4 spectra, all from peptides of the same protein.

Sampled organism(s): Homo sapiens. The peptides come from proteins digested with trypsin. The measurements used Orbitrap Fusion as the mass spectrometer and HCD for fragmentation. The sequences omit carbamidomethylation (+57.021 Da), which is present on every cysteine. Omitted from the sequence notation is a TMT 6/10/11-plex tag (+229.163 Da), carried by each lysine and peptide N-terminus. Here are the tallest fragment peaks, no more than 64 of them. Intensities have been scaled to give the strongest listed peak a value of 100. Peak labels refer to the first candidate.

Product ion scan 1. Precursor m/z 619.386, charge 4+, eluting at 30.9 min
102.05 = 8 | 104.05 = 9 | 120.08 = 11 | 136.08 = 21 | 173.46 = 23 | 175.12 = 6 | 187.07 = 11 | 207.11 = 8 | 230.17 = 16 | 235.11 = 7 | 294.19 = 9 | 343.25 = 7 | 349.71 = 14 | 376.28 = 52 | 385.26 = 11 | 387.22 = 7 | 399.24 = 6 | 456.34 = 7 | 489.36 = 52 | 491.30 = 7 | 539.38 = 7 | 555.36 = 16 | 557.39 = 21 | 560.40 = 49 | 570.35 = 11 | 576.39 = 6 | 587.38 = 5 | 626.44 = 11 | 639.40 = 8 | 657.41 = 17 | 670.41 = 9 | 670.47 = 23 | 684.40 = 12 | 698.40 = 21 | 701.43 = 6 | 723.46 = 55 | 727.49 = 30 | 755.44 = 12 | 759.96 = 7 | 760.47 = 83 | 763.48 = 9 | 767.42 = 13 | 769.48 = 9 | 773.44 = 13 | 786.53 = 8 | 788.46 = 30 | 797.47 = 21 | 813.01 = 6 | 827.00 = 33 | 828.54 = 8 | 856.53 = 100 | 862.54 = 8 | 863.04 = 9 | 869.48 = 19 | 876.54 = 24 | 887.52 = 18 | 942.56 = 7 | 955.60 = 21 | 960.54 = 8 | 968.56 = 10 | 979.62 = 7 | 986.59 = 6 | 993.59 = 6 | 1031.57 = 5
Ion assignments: 376.28 y1 +K | 489.36 y2 +L | 560.40 y3 +A | 723.46 y4 +Y | 760.47 y9²⁺ | 343.25 b1 +I | 456.34 b2 +L | 557.39 b3 +T | 670.47 b4 +L | 727.49 b5 +G | 856.53 b6 +E | 955.60 b7 +V | 827.00 b11²⁺ | 876.54 b12²⁺ +V | 993.59 b14²⁺ +YA | 539.38 b3-H2O | 828.54 a6 | 187.07 internal GE | 207.11 internal YA-CO | 235.11 internal YA | 570.35 internal PKD | 698.40 internal PKDQ | 797.47 internal PKDQV | 960.54 internal PKDQVY | 102.05 imm E | 136.08 imm Y | 230.17 tag ion
Plausible peptides: {"ILTLGEVPKDQVYALK": 0.99}
Further peaks fit a co-eluting peptide: GVIGTMVVNAEGIPIR (3+, m/z 619.03): 175.12 y1 | 385.26 y3 | 555.36 y5 | 657.41 b5 | 684.40 y6 | 755.44 y7 | 788.46 b6 | 887.52 b7 | 968.56 y9 | 986.59 b8

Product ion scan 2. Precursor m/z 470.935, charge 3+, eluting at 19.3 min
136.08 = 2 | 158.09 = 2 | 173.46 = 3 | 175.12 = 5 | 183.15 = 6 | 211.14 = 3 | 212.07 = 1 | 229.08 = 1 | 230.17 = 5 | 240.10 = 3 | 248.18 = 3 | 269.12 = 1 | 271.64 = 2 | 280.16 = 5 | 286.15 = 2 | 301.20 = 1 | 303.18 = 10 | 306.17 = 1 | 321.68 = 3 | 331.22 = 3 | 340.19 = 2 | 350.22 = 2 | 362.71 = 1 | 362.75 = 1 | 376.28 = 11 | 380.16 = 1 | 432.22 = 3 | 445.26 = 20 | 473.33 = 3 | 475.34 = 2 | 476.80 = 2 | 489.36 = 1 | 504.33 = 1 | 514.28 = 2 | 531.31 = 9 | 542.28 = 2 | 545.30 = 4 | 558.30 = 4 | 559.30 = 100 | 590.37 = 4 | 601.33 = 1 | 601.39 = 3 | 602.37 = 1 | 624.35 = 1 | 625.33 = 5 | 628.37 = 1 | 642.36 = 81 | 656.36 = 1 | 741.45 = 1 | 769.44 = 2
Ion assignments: 175.12 y1 +R | 303.18 y2 +Q | 432.22 y3 +E | 545.30 y4 +L | 642.36 y5 +P | 321.68 y5²⁺ | 331.22 b1 +T | 445.26 b2 +N | 559.30 b3 +N | 656.36 b4 +P | 769.44 b5 +L | 158.09 y1-NH3 | 286.15 y2-NH3 | 624.35 y5-H2O | 625.33 y5-NH3 | 542.28 b3-NH3 | 531.31 a3 | 741.45 a5 | 183.15 internal PL-CO | 211.14 internal PL | 340.19 internal PLE | 230.17 tag ion
Plausible peptides: {"TNNPLPLEQR": 0.99}

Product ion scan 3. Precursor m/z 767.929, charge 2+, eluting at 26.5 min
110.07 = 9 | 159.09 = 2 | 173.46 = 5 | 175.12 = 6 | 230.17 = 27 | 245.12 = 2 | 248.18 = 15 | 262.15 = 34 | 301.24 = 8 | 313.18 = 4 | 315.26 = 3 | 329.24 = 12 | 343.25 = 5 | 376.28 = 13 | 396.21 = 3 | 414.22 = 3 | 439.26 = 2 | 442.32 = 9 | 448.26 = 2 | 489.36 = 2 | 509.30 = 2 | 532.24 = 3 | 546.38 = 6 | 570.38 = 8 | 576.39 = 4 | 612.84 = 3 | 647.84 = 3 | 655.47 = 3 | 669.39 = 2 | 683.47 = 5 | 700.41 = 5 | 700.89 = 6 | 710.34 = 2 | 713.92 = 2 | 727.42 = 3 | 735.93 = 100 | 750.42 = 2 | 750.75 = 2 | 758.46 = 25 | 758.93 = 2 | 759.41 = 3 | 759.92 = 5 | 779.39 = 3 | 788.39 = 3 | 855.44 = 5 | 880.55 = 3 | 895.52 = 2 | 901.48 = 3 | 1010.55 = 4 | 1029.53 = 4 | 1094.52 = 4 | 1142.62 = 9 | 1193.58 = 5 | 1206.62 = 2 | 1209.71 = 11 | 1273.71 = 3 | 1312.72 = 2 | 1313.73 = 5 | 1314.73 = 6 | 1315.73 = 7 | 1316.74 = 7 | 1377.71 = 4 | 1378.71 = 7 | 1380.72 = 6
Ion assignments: 175.12 y1 +R | 262.15 y2 +S | 1206.62 y10 | 329.24 b1 +V | 442.32 b2 +L | 570.38 b3 +Q | 683.47 b4 +L | 1273.71 b9 | 245.12 y2-NH3 | 788.39 y7-CH4SO | 901.48 y8-CH4SO | 1029.53 y9-CH4SO | 1142.62 y10-CH4SO | 880.55 b6-CH4SO | 1209.71 b9-CH4SO | 301.24 a1 | 655.47 a4 | 735.93 precursor-CH4SO²⁺ | 758.93 precursor-H2O²⁺ | 759.41 precursor-NH3²⁺ | 230.17 tag ion
Plausible peptides: {"VLQLM[Oxidation]NLTDSR": 0.99}

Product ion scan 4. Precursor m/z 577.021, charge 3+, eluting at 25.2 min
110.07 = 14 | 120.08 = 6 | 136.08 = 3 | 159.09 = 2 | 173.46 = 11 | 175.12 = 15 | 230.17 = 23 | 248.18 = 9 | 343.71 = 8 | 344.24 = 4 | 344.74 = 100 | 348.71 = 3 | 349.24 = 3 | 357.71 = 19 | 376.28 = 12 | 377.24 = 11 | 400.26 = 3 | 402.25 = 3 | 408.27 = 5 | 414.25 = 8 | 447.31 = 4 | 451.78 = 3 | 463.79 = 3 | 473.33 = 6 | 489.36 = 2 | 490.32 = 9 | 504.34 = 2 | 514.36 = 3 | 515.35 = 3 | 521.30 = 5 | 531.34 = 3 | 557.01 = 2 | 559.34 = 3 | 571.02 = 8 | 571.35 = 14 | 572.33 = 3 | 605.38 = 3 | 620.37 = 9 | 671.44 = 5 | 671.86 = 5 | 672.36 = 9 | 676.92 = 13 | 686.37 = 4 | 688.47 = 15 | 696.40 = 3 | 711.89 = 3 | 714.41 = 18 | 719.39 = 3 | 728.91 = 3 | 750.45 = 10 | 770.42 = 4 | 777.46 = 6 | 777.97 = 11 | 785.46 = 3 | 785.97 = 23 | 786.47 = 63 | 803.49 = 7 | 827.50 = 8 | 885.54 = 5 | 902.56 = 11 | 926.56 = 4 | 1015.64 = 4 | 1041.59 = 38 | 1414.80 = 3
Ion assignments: 175.12 y1 +R | 688.47 y4 +GVK | 344.74 y4²⁺ | 803.49 y5 +D | 402.25 y5²⁺ | 902.56 y6 +V | 451.78 y6²⁺ | 1015.64 y7 +L | 620.37 y9²⁺ +SH | 676.92 y10²⁺ +L | 377.24 b1 +F | 490.32 b2 +L | 714.41 b4 +SH | 357.71 b4²⁺ | 827.50 b5 +L | 414.25 b5²⁺ | 926.56 b6 +V | 463.79 b6²⁺ | 1041.59 b7 +D | 521.30 b7²⁺ | 777.97 b10²⁺ +GVK | 515.35 y2-NH3 | 671.44 y4-NH3 | 786.47 y5-NH3 | 885.54 y6-NH3 | 559.34 b3-H2O | 696.40 b4-H2O | 348.71 b4-H2O²⁺ | 349.24 a1 | 571.02 precursor-H2O³⁺ | 571.35 precursor-NH3³⁺ | 514.36 internal GVK | 110.07 imm H | 120.08 imm F | 230.17 tag ion
Plausible peptides: {"FLSHLVDGVKR": 0.99}

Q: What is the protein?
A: Exportin-7 (XPO7, Q9UIA9).

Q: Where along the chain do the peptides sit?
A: TNNPLPLEQR (74-83), FLSHLVDGVKR (303-313), VLQLMNLTDSR (527-537), ILTLGEVPKDQVYALK (813-828).

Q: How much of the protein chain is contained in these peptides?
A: 48 of the 1087 residues, or 4%.